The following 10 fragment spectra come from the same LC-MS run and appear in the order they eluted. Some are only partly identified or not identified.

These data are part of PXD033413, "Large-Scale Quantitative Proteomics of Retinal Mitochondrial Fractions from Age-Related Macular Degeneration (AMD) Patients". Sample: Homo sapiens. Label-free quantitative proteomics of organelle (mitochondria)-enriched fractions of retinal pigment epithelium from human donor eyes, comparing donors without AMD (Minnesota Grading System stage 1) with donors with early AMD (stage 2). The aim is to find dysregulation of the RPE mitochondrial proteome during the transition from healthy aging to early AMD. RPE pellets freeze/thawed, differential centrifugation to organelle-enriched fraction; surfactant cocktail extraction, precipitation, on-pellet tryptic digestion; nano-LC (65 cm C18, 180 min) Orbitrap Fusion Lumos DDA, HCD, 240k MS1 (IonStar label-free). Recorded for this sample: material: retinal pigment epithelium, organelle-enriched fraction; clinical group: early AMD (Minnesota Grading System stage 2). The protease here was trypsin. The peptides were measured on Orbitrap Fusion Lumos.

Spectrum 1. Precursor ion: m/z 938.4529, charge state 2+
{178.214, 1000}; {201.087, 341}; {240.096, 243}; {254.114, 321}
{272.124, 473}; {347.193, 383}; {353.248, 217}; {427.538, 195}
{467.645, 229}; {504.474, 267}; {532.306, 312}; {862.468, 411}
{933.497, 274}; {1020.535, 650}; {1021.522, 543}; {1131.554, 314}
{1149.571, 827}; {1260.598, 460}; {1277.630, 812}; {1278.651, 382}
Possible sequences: {"EAAAQQQESATTQK(cam)AEK": 0.75}
Precursor neutral mass: 1874.891 Da
Identified fragments:
{178.214, 1000} <unassigned>; {201.087, 341} <b2>; {240.096, 243} <unassigned>; {254.114, 321} <b3-H2O>
{272.124, 473} <b3>; {347.193, 383} <y3>; {353.248, 217} <unassigned>; {427.538, 195} <unassigned>
{467.645, 229} <unassigned>; {504.474, 267} <unassigned>; {532.306, 312} <y4>; {862.468, 411} <y7>
{933.497, 274} <y8>; {1020.535, 650} <y9>; {1021.522, 543} <unassigned>; {1131.554, 314} <y10-H2O>
{1149.571, 827} <y10>; {1260.598, 460} <y11-NH3>; {1277.630, 812} <y11>; {1278.651, 382} <unassigned>

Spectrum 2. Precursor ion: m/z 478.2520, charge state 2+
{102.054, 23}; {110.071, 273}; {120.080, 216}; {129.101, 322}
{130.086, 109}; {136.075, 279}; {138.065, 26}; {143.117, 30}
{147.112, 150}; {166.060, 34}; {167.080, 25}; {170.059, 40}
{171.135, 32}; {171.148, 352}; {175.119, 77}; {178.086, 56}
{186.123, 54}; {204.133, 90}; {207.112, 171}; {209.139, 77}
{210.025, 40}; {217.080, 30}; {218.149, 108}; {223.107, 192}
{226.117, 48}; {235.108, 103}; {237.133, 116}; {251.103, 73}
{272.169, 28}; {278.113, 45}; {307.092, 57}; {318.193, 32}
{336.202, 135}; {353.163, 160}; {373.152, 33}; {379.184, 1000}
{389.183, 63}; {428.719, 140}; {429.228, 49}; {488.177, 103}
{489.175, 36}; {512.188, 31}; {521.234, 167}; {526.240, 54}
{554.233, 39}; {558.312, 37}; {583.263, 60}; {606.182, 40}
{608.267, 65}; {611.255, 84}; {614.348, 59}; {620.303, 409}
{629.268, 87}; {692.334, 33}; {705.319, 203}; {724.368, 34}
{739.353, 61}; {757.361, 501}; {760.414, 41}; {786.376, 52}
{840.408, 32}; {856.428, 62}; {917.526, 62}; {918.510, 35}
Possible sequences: {"VVHVN(-nh3)GYGK": 0.70}
Precursor neutral mass: 954.489 Da
Identified fragments:
{102.054, 23} <unassigned>; {110.071, 273} <immonium H>; {120.080, 216} <unassigned>; {129.101, 322} <y1-H2O>
{130.086, 109} <y1-NH3>; {136.075, 279} <immonium Y>; {138.065, 26} <unassigned>; {143.117, 30} <unassigned>
{147.112, 150} <y1>; {166.060, 34} <unassigned>; {167.080, 25} <unassigned>; {170.059, 40} <unassigned>
{171.135, 32} <unassigned>; {171.148, 352} <a2>; {175.119, 77} <unassigned>; {178.086, 56} <unassigned>
{186.123, 54} <y2-H2O>; {204.133, 90} <y2>; {207.112, 171} <unassigned>; {209.139, 77} <internal VH-CO>
{210.025, 40} <unassigned>; {217.080, 30} <unassigned>; {218.149, 108} <unassigned>; {223.107, 192} <unassigned>
{226.117, 48} <unassigned>; {235.108, 103} <unassigned>; {237.133, 116} <internal VH>; {251.103, 73} <unassigned>
{272.169, 28} <unassigned>; {278.113, 45} <internal GYG>; {307.092, 57} <unassigned>; {318.193, 32} <b3-H2O>
{336.202, 135} <b3>; {353.163, 160} <unassigned>; {373.152, 33} <unassigned>; {379.184, 1000} <y7(2+)>
{389.183, 63} <unassigned>; {428.719, 140} <y8(2+)>; {429.228, 49} <unassigned>; {488.177, 103} <unassigned>
{489.175, 36} <unassigned>; {512.188, 31} <unassigned>; {521.234, 167} <y5>; {526.240, 54} <unassigned>
{554.233, 39} <unassigned>; {558.312, 37} <unassigned>; {583.263, 60} <unassigned>; {606.182, 40} <unassigned>
{608.267, 65} <unassigned>; {611.255, 84} <unassigned>; {614.348, 59} <unassigned>; {620.303, 409} <y6>
{629.268, 87} <unassigned>; {692.334, 33} <unassigned>; {705.319, 203} <unassigned>; {724.368, 34} <unassigned>
{739.353, 61} <unassigned>; {757.361, 501} <y7>; {760.414, 41} <unassigned>; {786.376, 52} <unassigned>
{840.408, 32} <unassigned>; {856.428, 62} <y8>; {917.526, 62} <unassigned>; {918.510, 35} <unassigned>

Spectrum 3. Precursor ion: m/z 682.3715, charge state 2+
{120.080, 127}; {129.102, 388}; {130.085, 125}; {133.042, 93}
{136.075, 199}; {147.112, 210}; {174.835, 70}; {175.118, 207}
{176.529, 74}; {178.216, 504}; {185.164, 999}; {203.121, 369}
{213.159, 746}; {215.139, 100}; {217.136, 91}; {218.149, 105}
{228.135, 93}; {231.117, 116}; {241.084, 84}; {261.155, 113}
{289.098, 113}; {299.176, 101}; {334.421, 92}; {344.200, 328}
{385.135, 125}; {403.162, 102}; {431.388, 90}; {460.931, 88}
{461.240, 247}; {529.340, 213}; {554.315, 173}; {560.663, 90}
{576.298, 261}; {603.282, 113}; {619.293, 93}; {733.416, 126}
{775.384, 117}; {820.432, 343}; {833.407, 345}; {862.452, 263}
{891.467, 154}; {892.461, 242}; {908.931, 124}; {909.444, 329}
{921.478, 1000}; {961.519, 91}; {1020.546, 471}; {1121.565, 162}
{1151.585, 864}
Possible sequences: {"VIMVTGD(-h2o)HPITAK": 0.85}
Chemical formula: C61H102N16O17S
Calculated monoisotopic mass: 1362.7330 Da
Error: -3.3 ppm
Cleavages seen: 7 of 12
Precursor neutral mass: 1362.728 Da
Identified fragments:
{120.080, 127} <unassigned>; {129.102, 388} <y1-H2O>; {130.085, 125} <y1-NH3>; {133.042, 93} <unassigned>
{136.075, 199} <unassigned>; {147.112, 210} <y1>; {174.835, 70} <unassigned>; {175.118, 207} <unassigned>
{176.529, 74} <unassigned>; {178.216, 504} <unassigned>; {185.164, 999} <a2>; {203.121, 369} <internal MV-CO>
{213.159, 746} <b2>; {215.139, 100} <internal IT>; {217.136, 91} <unassigned>; {218.149, 105} <y2>
{228.135, 93} <unassigned>; {231.117, 116} <internal MV>; {241.084, 84} <unassigned>; {261.155, 113} <unassigned>
{289.098, 113} <unassigned>; {299.176, 101} <unassigned>; {334.421, 92} <unassigned>; {344.200, 328} <b3>
{385.135, 125} <unassigned>; {403.162, 102} <unassigned>; {431.388, 90} <unassigned>; {460.931, 88} <unassigned>
{461.240, 247} <y9(2+)>; {529.340, 213} <y5>; {554.315, 173} <unassigned>; {560.663, 90} <unassigned>
{576.298, 261} <y11(2+)>; {603.282, 113} <unassigned>; {619.293, 93} <unassigned>; {733.416, 126} <unassigned>
{775.384, 117} <unassigned>; {820.432, 343} <y8>; {833.407, 345} <unassigned>; {862.452, 263} <unassigned>
{891.467, 154} <unassigned>; {892.461, 242} <unassigned>; {908.931, 124} <unassigned>; {909.444, 329} <unassigned>
{921.478, 1000} <y9>; {961.519, 91} <unassigned>; {1020.546, 471} <y10>; {1121.565, 162} <unassigned>
{1151.585, 864} <y11>

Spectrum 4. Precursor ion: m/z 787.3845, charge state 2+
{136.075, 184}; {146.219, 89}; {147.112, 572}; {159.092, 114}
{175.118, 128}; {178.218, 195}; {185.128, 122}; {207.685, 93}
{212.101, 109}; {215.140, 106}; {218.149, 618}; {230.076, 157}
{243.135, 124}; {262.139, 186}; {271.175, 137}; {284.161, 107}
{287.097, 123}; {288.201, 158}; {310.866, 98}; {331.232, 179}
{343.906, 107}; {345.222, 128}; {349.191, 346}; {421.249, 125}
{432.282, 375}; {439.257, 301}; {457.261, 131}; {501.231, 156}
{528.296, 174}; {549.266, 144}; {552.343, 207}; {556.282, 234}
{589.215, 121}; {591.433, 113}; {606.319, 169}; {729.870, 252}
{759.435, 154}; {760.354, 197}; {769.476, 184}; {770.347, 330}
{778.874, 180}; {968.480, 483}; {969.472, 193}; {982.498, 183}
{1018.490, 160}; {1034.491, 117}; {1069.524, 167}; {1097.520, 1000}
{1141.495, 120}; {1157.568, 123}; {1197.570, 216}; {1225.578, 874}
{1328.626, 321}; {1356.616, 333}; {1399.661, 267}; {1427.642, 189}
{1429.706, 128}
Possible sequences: {"DNGIRPSS(fo)LEQMAK": 0.45, "DNGIRPS(fo)SLEQMAK": 0.40}
Organism: Homo sapiens
Precursor neutral mass: 1572.754 Da
Identified fragments, taking the likeliest candidate:
{136.075, 184} <unassigned>; {146.219, 89} <unassigned>; {147.112, 572} <y1>; {159.092, 114} <unassigned>
{175.118, 128} <unassigned>; {178.218, 195} <unassigned>; {185.128, 122} <unassigned>; {207.685, 93} <unassigned>
{212.101, 109} <unassigned>; {215.140, 106} <internal LE-CO>; {218.149, 618} <y2>; {230.076, 157} <b2>
{243.135, 124} <internal LE>; {262.139, 186} <unassigned>; {271.175, 137} <unassigned>; {284.161, 107} <unassigned>
{287.097, 123} <b3>; {288.201, 158} <unassigned>; {310.866, 98} <unassigned>; {331.232, 179} <unassigned>
{343.906, 107} <unassigned>; {345.222, 128} <unassigned>; {349.191, 346} <y3>; {421.249, 125} <unassigned>
{432.282, 375} <unassigned>; {439.257, 301} <unassigned>; {457.261, 131} <unassigned>; {501.231, 156} <y9-NH3(2+)>
{528.296, 174} <unassigned>; {549.266, 144} <b10(2+)>; {552.343, 207} <unassigned>; {556.282, 234} <b5>
{589.215, 121} <unassigned>; {591.433, 113} <unassigned>; {606.319, 169} <unassigned>; {729.870, 252} <y13(2+)>
{759.435, 154} <unassigned>; {760.354, 197} <unassigned>; {769.476, 184} <unassigned>; {770.347, 330} <unassigned>
{778.874, 180} <prec-NH3(2+)>; {968.480, 483} <b9>; {969.472, 193} <unassigned>; {982.498, 183} <unassigned>
{1018.490, 160} <y9>; {1034.491, 117} <unassigned>; {1069.524, 167} <a10>; {1097.520, 1000} <b10>
{1141.495, 120} <unassigned>; {1157.568, 123} <y10-NH3>; {1197.570, 216} <unassigned>; {1225.578, 874} <b11>
{1328.626, 321} <a12>; {1356.616, 333} <b12>; {1399.661, 267} <a13>; {1427.642, 189} <b13>
{1429.706, 128} <unassigned>

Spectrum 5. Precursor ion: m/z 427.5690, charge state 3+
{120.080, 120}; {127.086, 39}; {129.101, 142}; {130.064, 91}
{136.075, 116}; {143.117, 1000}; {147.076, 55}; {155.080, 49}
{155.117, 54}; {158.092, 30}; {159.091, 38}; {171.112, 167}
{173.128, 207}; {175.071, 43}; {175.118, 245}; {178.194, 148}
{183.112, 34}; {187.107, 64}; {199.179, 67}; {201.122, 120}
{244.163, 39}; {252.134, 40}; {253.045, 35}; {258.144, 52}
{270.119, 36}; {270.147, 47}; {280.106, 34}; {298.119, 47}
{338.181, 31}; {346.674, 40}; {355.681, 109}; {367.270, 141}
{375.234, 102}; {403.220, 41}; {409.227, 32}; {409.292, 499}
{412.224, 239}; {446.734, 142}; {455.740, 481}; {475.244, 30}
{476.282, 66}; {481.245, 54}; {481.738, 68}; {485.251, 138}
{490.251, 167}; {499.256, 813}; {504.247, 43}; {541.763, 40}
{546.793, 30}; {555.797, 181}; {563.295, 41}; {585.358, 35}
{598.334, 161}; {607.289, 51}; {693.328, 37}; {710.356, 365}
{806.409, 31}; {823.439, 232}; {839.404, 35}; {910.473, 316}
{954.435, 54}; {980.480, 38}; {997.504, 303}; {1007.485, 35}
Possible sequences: {"GLLSSLD(-h2o)HTSIR": 0.85}
Chemical formula: C55H93N17O18
Calculated monoisotopic mass: 1279.6884 Da
Error: -2.6 ppm
Cleavages seen: 8 of 11
Organism: Homo sapiens
Precursor neutral mass: 1279.685 Da
Identified fragments:
{120.080, 120} <unassigned>; {127.086, 39} <unassigned>; {129.101, 142} <unassigned>; {130.064, 91} <unassigned>
{136.075, 116} <unassigned>; {143.117, 1000} <a2>; {147.076, 55} <internal SS-CO>; {155.080, 49} <unassigned>
{155.117, 54} <unassigned>; {158.092, 30} <y1-NH3>; {159.091, 38} <unassigned>; {171.112, 167} <b2>
{173.128, 207} <internal LS-CO>; {175.071, 43} <internal SS>; {175.118, 245} <y1>; {178.194, 148} <unassigned>
{183.112, 34} <internal LS-H2O>; {187.107, 64} <unassigned>; {199.179, 67} <unassigned>; {201.122, 120} <internal LS>
{244.163, 39} <unassigned>; {252.134, 40} <unassigned>; {253.045, 35} <unassigned>; {258.144, 52} <unassigned>
{270.119, 36} <unassigned>; {270.147, 47} <unassigned>; {280.106, 34} <unassigned>; {298.119, 47} <unassigned>
{338.181, 31} <unassigned>; {346.674, 40} <y6-H2O(2+)>; {355.681, 109} <y6(2+)>; {367.270, 141} <unassigned>
{375.234, 102} <y3>; {403.220, 41} <unassigned>; {409.227, 32} <unassigned>; {409.292, 499} <unassigned>
{412.224, 239} <y7(2+)>; {446.734, 142} <y8-H2O(2+)>; {455.740, 481} <y8(2+)>; {475.244, 30} <unassigned>
{476.282, 66} <y4>; {481.245, 54} <unassigned>; {481.738, 68} <unassigned>; {485.251, 138} <unassigned>
{490.251, 167} <y9-H2O(2+)>; {499.256, 813} <y9(2+)>; {504.247, 43} <unassigned>; {541.763, 40} <unassigned>
{546.793, 30} <y10-H2O(2+)>; {555.797, 181} <y10(2+)>; {563.295, 41} <unassigned>; {585.358, 35} <unassigned>
{598.334, 161} <unassigned>; {607.289, 51} <unassigned>; {693.328, 37} <y6-NH3>; {710.356, 365} <y6>
{806.409, 31} <y7-NH3>; {823.439, 232} <y7>; {839.404, 35} <unassigned>; {910.473, 316} <y8>
{954.435, 54} <unassigned>; {980.480, 38} <y9-NH3>; {997.504, 303} <y9>; {1007.485, 35} <unassigned>

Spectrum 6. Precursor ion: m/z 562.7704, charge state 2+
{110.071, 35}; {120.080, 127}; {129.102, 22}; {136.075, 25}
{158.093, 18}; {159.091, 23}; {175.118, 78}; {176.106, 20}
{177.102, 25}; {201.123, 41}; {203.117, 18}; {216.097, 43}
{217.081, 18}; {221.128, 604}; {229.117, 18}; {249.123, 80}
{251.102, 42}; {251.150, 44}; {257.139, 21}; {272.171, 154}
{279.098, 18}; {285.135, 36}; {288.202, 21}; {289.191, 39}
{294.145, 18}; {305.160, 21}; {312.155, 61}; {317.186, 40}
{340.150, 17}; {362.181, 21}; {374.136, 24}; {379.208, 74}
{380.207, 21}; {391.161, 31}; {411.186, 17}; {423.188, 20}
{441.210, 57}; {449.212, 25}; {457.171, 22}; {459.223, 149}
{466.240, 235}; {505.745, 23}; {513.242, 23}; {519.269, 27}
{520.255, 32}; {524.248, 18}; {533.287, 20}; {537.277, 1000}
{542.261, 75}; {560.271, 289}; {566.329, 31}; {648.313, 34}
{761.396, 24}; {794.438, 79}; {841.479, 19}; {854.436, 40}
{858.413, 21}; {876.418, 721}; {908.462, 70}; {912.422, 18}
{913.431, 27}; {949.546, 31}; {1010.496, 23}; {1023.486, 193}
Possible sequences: {"TFD(-h2o)EIASGFR": 0.75, "TFDE(-h2o)IASGFR": 0.15}
Organism: Homo sapiens
Precursor neutral mass: 1123.526 Da
Identified fragments, taking the likeliest candidate:
{110.071, 35} <unassigned>; {120.080, 127} <immonium F>; {129.102, 22} <unassigned>; {136.075, 25} <unassigned>
{158.093, 18} <y1-NH3>; {159.091, 23} <unassigned>; {175.118, 78} <y1>; {176.106, 20} <unassigned>
{177.102, 25} <unassigned>; {201.123, 41} <unassigned>; {203.117, 18} <unassigned>; {216.097, 43} <internal ASG>
{217.081, 18} <unassigned>; {221.128, 604} <a2>; {229.117, 18} <unassigned>; {249.123, 80} <b2>
{251.102, 42} <unassigned>; {251.150, 44} <unassigned>; {257.139, 21} <unassigned>; {272.171, 154} <unassigned>
{279.098, 18} <unassigned>; {285.135, 36} <unassigned>; {288.202, 21} <unassigned>; {289.191, 39} <unassigned>
{294.145, 18} <unassigned>; {305.160, 21} <y2-NH3>; {312.155, 61} <unassigned>; {317.186, 40} <unassigned>
{340.150, 17} <internal D(-h2o)EI>; {362.181, 21} <y3-NH3>; {374.136, 24} <internal FD(-h2o)E>; {379.208, 74} <y3>
{380.207, 21} <unassigned>; {391.161, 31} <unassigned>; {411.186, 17} <internal D(-h2o)EIA>; {423.188, 20} <unassigned>
{441.210, 57} <unassigned>; {449.212, 25} <y4-NH3>; {457.171, 22} <b4-H2O>; {459.223, 149} <unassigned>
{466.240, 235} <y4>; {505.745, 23} <unassigned>; {513.242, 23} <unassigned>; {519.269, 27} <y5-H2O>
{520.255, 32} <y5-NH3>; {524.248, 18} <unassigned>; {533.287, 20} <unassigned>; {537.277, 1000} <y5>
{542.261, 75} <unassigned>; {560.271, 289} <unassigned>; {566.329, 31} <unassigned>; {648.313, 34} <unassigned>
{761.396, 24} <y7-H2O>; {794.438, 79} <unassigned>; {841.479, 19} <unassigned>; {854.436, 40} <unassigned>
{858.413, 21} <y8-H2O>; {876.418, 721} <y8>; {908.462, 70} <unassigned>; {912.422, 18} <unassigned>
{913.431, 27} <unassigned>; {949.546, 31} <unassigned>; {1010.496, 23} <unassigned>; {1023.486, 193} <y9>

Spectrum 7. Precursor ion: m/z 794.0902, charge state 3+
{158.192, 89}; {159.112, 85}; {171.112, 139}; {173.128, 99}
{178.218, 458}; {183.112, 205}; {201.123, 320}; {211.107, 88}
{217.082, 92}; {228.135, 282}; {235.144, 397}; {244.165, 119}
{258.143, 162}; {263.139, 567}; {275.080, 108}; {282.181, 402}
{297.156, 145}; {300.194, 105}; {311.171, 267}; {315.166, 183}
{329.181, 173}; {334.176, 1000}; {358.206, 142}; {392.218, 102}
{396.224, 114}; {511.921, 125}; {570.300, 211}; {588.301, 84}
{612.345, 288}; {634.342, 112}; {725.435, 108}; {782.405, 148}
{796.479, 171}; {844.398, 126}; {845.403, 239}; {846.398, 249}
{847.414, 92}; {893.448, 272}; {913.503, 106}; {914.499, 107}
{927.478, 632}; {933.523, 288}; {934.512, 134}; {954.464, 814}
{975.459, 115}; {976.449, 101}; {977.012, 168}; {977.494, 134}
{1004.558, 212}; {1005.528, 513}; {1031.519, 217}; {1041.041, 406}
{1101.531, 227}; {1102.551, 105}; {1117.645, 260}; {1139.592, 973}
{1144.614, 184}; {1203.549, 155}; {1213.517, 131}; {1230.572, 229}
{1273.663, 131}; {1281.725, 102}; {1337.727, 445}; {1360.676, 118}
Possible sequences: {"ISVAGVTSS(fo)NVGYLAHAIHQVTK": 0.35, "ISVAGVTS(fo)SNVGYLAHAIHQVTK": 0.35, "ISVAGVT(fo)SSNVGYLAHAIHQVTK": 0.15}
Organism: Homo sapiens
Precursor neutral mass: 2379.249 Da
Identified fragments, taking the likeliest candidate:
{158.192, 89} <unassigned>; {159.112, 85} <unassigned>; {171.112, 139} <unassigned>; {173.128, 99} <a2>
{178.218, 458} <unassigned>; {183.112, 205} <b2-H2O>; {201.123, 320} <b2>; {211.107, 88} <unassigned>
{217.082, 92} <unassigned>; {228.135, 282} <internal VAG>; {235.144, 397} <unassigned>; {244.165, 119} <unassigned>
{258.143, 162} <internal SVA>; {263.139, 567} <unassigned>; {275.080, 108} <unassigned>; {282.181, 402} <b3-H2O>
{297.156, 145} <unassigned>; {300.194, 105} <b3>; {311.171, 267} <internal QVT-H2O>; {315.166, 183} <internal SVAG>
{329.181, 173} <internal QVT>; {334.176, 1000} <internal GYL>; {358.206, 142} <unassigned>; {392.218, 102} <unassigned>
{396.224, 114} <unassigned>; {511.921, 125} <unassigned>; {570.300, 211} <unassigned>; {588.301, 84} <unassigned>
{612.345, 288} <y5>; {634.342, 112} <unassigned>; {725.435, 108} <y6>; {782.405, 148} <unassigned>
{796.479, 171} <y7>; {844.398, 126} <unassigned>; {845.403, 239} <unassigned>; {846.398, 249} <unassigned>
{847.414, 92} <unassigned>; {893.448, 272} <unassigned>; {913.503, 106} <unassigned>; {914.499, 107} <unassigned>
{927.478, 632} <y17(2+)>; {933.523, 288} <y8>; {934.512, 134} <unassigned>; {954.464, 814} <unassigned>
{975.459, 115} <unassigned>; {976.449, 101} <unassigned>; {977.012, 168} <y18(2+)>; {977.494, 134} <unassigned>
{1004.558, 212} <y9>; {1005.528, 513} <y19(2+)>; {1031.519, 217} <unassigned>; {1041.041, 406} <y20(2+)>
{1101.531, 227} <unassigned>; {1102.551, 105} <unassigned>; {1117.645, 260} <y10>; {1139.592, 973} <unassigned>
{1144.614, 184} <unassigned>; {1203.549, 155} <unassigned>; {1213.517, 131} <unassigned>; {1230.572, 229} <unassigned>
{1273.663, 131} <unassigned>; {1281.725, 102} <unassigned>; {1337.727, 445} <y12>; {1360.676, 118} <unassigned>

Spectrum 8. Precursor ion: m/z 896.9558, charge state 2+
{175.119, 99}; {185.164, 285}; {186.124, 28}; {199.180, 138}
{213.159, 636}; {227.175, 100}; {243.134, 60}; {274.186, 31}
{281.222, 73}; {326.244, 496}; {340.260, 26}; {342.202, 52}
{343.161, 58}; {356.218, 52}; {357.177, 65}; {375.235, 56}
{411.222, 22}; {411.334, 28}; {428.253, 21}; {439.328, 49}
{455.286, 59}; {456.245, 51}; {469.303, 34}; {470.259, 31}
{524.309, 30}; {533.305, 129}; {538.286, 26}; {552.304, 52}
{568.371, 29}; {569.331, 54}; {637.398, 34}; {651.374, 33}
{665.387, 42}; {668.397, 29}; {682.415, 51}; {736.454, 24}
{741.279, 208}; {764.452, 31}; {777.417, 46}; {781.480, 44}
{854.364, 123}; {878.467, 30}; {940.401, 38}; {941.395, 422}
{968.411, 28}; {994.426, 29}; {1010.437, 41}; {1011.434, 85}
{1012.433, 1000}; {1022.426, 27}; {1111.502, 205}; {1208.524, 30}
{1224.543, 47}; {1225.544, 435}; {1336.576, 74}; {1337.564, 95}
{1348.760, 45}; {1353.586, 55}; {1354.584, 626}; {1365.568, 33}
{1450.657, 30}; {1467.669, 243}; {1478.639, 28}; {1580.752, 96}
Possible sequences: no reliable match
Precursor neutral mass: 1791.897 Da

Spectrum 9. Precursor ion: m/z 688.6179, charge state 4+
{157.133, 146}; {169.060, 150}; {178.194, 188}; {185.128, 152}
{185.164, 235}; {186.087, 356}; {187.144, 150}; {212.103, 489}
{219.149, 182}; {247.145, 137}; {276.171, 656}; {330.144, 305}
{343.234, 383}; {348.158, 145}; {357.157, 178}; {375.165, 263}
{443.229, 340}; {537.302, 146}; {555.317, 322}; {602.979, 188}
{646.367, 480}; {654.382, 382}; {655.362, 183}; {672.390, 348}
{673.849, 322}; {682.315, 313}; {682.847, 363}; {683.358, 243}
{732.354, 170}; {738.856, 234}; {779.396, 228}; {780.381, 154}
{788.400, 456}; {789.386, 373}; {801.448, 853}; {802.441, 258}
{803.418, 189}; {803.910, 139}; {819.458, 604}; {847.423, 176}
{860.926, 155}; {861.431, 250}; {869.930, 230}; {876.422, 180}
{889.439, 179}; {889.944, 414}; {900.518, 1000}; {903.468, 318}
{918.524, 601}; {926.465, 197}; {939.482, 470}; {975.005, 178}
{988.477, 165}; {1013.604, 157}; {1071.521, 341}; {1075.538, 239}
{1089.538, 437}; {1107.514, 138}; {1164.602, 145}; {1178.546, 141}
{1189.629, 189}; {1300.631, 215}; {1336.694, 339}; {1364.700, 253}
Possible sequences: no reliable match
Precursor neutral mass: 2750.442 Da

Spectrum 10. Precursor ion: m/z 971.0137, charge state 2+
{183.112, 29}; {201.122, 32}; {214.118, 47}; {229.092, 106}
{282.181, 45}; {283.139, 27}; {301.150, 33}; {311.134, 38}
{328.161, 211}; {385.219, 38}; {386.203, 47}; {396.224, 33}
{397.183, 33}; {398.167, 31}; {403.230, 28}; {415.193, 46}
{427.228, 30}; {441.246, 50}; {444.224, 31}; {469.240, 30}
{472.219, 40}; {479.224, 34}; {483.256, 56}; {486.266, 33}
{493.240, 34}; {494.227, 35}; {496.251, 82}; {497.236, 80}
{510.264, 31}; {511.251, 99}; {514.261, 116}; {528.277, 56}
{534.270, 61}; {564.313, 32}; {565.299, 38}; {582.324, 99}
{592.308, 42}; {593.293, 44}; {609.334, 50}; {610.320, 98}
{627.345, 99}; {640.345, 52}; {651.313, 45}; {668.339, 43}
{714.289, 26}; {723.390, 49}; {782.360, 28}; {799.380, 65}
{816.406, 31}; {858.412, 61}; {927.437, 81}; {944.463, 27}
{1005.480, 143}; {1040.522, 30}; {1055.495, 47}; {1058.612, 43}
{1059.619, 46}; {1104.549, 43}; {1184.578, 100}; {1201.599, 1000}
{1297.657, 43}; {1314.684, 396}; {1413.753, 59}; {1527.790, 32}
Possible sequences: {"ISVNNVLPVFD(-h2o)NLMQQK": 0.85}
Chemical formula: C87H141N23O25S
Calculated monoisotopic mass: 1940.0190 Da
Error: -3.2 ppm
Cleavages seen: 10 of 16
Organism: Homo sapiens
Precursor neutral mass: 1940.013 Da
Identified fragments:
{183.112, 29} <b2-H2O>; {201.122, 32} <b2>; {214.118, 47} <internal VN>; {229.092, 106} <internal NN>
{282.181, 45} <b3-H2O>; {283.139, 27} <internal SVN-H2O>; {301.150, 33} <internal SVN>; {311.134, 38} <unassigned>
{328.161, 211} <internal VNN>; {385.219, 38} <y3-H2O>; {386.203, 47} <y3-NH3>; {396.224, 33} <b4-H2O>
{397.183, 33} <unassigned>; {398.167, 31} <unassigned>; {403.230, 28} <y3>; {415.193, 46} <internal SVNN>
{427.228, 30} <internal VNNV>; {441.246, 50} <internal NNVL>; {444.224, 31} <unassigned>; {469.240, 30} <unassigned>
{472.219, 40} <internal FD(-h2o)NL>; {479.224, 34} <unassigned>; {483.256, 56} <unassigned>; {486.266, 33} <unassigned>
{493.240, 34} <unassigned>; {494.227, 35} <unassigned>; {496.251, 82} <unassigned>; {497.236, 80} <unassigned>
{510.264, 31} <b5-H2O>; {511.251, 99} <b5-NH3>; {514.261, 116} <unassigned>; {528.277, 56} <b5>
{534.270, 61} <y4>; {564.313, 32} <unassigned>; {565.299, 38} <unassigned>; {582.324, 99} <unassigned>
{592.308, 42} <unassigned>; {593.293, 44} <unassigned>; {609.334, 50} <b6-H2O>; {610.320, 98} <b6-NH3>
{627.345, 99} <b6>; {640.345, 52} <unassigned>; {651.313, 45} <unassigned>; {668.339, 43} <internal PVFD(-h2o)NL>
{714.289, 26} <unassigned>; {723.390, 49} <unassigned>; {782.360, 28} <unassigned>; {799.380, 65} <unassigned>
{816.406, 31} <unassigned>; {858.412, 61} <y7>; {927.437, 81} <unassigned>; {944.463, 27} <unassigned>
{1005.480, 143} <y8>; {1040.522, 30} <unassigned>; {1055.495, 47} <unassigned>; {1058.612, 43} <unassigned>
{1059.619, 46} <unassigned>; {1104.549, 43} <y9>; {1184.578, 100} <y10-NH3>; {1201.599, 1000} <y10>
{1297.657, 43} <y11-NH3>; {1314.684, 396} <y11>; {1413.753, 59} <y12>; {1527.790, 32} <y13>